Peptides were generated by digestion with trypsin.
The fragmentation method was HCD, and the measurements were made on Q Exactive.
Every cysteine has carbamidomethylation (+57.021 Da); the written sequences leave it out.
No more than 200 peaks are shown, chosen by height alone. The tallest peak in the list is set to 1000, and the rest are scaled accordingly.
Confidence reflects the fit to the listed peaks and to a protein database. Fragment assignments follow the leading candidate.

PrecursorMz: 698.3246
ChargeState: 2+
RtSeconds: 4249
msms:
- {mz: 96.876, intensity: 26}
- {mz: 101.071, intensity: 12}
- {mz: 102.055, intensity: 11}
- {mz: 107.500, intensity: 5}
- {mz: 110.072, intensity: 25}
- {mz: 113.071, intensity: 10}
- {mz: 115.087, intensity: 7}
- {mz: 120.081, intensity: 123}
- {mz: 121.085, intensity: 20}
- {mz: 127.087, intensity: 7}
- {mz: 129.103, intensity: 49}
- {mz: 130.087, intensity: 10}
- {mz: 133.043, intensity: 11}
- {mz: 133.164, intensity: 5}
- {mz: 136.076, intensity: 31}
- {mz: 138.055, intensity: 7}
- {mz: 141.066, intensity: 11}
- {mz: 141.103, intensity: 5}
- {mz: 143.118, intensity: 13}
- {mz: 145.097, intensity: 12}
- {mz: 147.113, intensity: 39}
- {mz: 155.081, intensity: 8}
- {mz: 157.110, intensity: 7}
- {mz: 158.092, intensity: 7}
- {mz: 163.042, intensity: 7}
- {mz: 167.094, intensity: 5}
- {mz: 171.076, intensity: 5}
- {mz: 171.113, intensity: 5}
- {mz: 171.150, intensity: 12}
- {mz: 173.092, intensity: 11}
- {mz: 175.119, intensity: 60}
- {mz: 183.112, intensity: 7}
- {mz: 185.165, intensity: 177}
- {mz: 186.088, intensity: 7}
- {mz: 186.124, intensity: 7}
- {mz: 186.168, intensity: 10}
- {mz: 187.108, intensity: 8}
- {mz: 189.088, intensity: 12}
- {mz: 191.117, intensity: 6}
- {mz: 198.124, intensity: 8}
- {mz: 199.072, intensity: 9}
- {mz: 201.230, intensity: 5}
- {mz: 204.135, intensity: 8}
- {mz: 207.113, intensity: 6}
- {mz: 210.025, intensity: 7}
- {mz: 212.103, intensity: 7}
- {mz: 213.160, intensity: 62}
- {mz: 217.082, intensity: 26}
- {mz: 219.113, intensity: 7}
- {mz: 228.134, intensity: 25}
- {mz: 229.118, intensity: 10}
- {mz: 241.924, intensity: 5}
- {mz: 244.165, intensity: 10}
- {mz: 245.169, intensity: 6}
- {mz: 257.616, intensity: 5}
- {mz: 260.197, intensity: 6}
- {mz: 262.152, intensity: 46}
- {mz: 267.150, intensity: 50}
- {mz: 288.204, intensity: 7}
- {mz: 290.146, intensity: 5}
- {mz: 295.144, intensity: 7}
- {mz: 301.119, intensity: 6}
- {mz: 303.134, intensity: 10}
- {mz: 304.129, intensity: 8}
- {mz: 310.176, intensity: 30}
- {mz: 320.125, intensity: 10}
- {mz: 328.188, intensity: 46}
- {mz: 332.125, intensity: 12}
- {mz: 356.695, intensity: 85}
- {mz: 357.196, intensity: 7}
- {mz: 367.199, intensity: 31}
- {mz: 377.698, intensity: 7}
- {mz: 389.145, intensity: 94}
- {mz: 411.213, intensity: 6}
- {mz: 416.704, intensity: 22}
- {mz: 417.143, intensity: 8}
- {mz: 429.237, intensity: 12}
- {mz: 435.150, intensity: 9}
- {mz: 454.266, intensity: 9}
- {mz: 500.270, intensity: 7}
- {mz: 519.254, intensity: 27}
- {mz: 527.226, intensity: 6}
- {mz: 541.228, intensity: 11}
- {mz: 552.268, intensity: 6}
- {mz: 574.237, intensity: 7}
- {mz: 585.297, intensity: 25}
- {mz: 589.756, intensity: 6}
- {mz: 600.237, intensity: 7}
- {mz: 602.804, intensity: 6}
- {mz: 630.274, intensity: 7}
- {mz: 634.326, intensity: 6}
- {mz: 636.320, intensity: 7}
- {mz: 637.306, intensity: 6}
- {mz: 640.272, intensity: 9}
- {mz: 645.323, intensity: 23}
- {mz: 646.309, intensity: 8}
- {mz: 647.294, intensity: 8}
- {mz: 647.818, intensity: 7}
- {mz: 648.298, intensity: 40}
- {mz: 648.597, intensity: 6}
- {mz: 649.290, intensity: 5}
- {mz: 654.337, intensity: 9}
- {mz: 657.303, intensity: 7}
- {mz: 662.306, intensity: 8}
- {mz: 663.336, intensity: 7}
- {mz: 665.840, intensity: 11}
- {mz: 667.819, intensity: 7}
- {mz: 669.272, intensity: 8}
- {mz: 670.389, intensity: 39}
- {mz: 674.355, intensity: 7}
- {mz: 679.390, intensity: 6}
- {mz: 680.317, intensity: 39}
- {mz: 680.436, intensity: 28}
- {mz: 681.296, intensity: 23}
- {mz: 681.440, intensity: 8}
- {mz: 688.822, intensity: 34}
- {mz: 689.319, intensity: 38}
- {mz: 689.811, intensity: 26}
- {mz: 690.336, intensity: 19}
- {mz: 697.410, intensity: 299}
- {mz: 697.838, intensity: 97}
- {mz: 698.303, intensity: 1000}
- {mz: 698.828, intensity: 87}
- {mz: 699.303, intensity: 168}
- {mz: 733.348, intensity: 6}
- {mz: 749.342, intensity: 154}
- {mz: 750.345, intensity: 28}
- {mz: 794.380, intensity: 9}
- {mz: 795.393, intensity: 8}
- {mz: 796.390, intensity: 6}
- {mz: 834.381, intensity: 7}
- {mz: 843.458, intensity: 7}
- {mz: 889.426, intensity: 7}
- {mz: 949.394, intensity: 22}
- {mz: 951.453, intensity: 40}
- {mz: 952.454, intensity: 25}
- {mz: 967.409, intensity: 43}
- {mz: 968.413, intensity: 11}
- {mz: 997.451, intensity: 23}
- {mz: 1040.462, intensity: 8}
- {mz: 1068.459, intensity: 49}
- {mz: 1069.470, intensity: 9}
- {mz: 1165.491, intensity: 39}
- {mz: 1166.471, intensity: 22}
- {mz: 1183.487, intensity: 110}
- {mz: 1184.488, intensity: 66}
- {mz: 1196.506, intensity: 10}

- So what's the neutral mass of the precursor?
  Mass (neutral) 1394.635 Da, computed as (m/z − 1.00728) × 2.

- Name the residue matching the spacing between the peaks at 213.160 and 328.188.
  It works out to 115.028, which fits aspartate (D) (residue mass 115.027).

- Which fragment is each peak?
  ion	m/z
a2	185.165
y6	749.342
y9	1183.487
y9 iso1	1184.488
b2	213.160
y1	175.119
y8	1068.459
b3	328.188
y7	967.409
y5	648.298
y9-H2O	1165.491
prec-H2O²⁺	689.319
b3-H2O	310.176
y6 iso1	750.345
y4	519.254
int DT	217.082
prec-NH3²⁺	689.811
y9-NH3	1166.471
y7-H2O	949.394
int DT-CO	189.088
b4	429.237
immonium E	102.055
y7 iso1	968.413
int ID	229.118
a2 iso1	186.168
int TW(diox)	320.125
y10-NH3²⁺	640.272
int DTW(diox)	435.150
int DT-H2O	199.072
y8 iso1	1069.470
int DTW(diox)-H2O	417.143
b5	647.294
y5-H2O	630.274
y1-H2O	157.110
y1-NH3	158.092

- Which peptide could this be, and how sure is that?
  {"VIDTW(diox)TETNER": 0.90}

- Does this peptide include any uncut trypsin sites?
  No site was missed.

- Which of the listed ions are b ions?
  b2, b3, b4 and b5.

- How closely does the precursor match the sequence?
  The error is +2.3 ppm relative to the theoretical m/z of 698.3230.

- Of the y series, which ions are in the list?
  y1, y4, y5, y6, y7, y8 and y9.